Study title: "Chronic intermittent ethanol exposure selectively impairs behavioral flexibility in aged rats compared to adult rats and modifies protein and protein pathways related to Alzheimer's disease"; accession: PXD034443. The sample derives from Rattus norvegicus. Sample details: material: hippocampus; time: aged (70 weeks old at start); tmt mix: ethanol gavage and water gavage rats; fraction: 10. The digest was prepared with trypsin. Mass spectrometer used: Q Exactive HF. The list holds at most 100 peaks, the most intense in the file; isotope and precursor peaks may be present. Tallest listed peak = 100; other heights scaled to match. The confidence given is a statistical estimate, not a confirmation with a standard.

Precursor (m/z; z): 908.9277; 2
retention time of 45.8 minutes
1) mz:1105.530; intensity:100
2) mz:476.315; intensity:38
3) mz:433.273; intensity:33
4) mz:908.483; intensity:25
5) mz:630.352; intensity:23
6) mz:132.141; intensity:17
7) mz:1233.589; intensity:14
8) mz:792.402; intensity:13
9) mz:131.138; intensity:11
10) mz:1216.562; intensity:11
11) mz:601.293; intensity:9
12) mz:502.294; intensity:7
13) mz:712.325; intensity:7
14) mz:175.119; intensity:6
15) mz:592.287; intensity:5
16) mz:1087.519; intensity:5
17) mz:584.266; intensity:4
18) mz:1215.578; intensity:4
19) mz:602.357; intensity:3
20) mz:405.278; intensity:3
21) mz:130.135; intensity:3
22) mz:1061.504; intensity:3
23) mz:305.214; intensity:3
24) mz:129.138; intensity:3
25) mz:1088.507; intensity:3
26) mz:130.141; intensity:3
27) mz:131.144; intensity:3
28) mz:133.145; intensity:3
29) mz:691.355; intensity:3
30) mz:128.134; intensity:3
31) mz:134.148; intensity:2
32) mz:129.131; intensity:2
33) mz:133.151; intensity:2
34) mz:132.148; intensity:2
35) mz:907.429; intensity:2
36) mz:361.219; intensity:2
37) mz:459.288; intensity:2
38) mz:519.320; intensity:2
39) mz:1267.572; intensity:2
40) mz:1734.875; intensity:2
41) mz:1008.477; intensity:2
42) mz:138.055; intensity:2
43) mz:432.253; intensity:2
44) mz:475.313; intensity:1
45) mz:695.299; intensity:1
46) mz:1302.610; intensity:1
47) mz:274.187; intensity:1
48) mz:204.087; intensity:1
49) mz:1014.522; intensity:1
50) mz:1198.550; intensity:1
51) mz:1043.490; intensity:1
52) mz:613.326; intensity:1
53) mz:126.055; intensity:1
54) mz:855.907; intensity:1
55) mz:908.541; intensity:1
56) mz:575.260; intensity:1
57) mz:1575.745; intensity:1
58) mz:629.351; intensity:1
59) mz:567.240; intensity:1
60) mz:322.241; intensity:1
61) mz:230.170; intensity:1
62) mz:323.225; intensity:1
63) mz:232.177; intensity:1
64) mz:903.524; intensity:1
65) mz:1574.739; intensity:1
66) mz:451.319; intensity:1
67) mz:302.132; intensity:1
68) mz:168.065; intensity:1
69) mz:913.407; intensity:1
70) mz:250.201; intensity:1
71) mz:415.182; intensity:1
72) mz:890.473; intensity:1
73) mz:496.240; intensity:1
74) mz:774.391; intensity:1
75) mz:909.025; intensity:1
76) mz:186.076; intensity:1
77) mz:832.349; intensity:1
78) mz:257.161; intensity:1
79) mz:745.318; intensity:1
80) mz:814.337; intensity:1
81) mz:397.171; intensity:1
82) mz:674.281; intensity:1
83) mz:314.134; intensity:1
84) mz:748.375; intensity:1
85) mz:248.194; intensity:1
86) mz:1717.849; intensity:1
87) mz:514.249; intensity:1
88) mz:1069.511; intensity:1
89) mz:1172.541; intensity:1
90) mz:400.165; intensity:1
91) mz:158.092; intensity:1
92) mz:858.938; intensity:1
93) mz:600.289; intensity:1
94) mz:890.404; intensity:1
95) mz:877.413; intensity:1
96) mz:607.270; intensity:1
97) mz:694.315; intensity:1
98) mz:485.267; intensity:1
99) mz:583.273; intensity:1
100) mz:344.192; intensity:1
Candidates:
1. (tmtpro)-QC(triox)QPTDTVC(cam)ASVR: fairly high, 90%
PTMs: a TMTpro tag on the N-terminus, trioxidation on C2 and carbamidomethylation on C9; Formula: C65[13C]7H122N20[15N]2O28S2; Matched intensity: 65%; Backbone bonds with an ion: 11 of 12; Organism: Rattus norvegicus; Observed mass: 1815.841 Da
Fragment matches:
reporter ion 128.134
reporter ion 129.131
reporter ion 129.138
reporter ion 130.135
reporter ion 130.141
reporter ion 131.138
reporter ion 131.144
reporter ion 132.141
reporter ion 132.148
reporter ion 133.145
reporter ion 133.151
reporter ion 134.148
y1-NH3 158.092
y1 175.119
y2-NH3 257.161
y2 274.187
intact tag 305.214
internal-PTD 314.134
y3-NH3 344.192
y3 361.219
a1 405.278
internal-PTDT 415.182
y4 432.253
b1 433.273
internal-PTDTV 514.249
b2-NH3 567.240
y5-NH3 575.260
b2 584.266
y5 592.287
internal-PTDTVC(cam) 674.281
y6 691.355
b3-H2O 694.315
b3-NH3 695.299
b3 712.325
y7-H2O 774.391
y7 792.402
y8-NH3 890.404
y9 1008.477
y10-H2O 1087.519
y10-NH3 1088.507
y10 1105.530
y11-H2O 1215.578
y11-NH3 1216.562
y11 1233.589